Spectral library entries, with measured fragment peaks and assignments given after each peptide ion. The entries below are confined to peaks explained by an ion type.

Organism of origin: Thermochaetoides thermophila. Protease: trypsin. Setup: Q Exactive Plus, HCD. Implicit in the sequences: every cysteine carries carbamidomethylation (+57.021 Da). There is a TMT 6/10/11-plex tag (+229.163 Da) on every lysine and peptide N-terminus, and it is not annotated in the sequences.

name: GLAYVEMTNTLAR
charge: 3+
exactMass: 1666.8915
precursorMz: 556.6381
mz: [102.055, 104.053, 136.075, 175.119, 216.097, 229.118, 230.170, 233.095, 246.155, 359.239, 400.275, 443.317, 460.287, 471.312, 574.330, 606.380, 634.375, 657.365, 658.352, 675.377, 705.449, 733.444, 788.407, 789.396, 806.418, 834.492, 862.486, 917.450, 935.460, 1034.526]
intensity: [7, 10, 26, 11, 4, 3, 8, 3, 8, 7, 10, 5, 10, 62, 24, 17, 100, 4, 5, 43, 5, 34, 5, 5, 33, 4, 38, 11, 30, 4]
ion: ["imm E", "imm M", "imm Y", "y(1)", "int. TN", "int. VE", "cleaved tag", "int. MT", "y(2)", "y(3)", "b(2)", "a(3)", "y(4)", "b(3)", "y(5)", "a(4)", "b(4)", "y(6)-H2O", "y(6)-NH3", "y(6)", "a(5)", "b(5)", "y(7)-H2O", "y(7)-NH3", "y(7)", "a(6)", "b(6)", "y(8)-H2O", "y(8)", "y(9)"]
Chance of being right: 0.99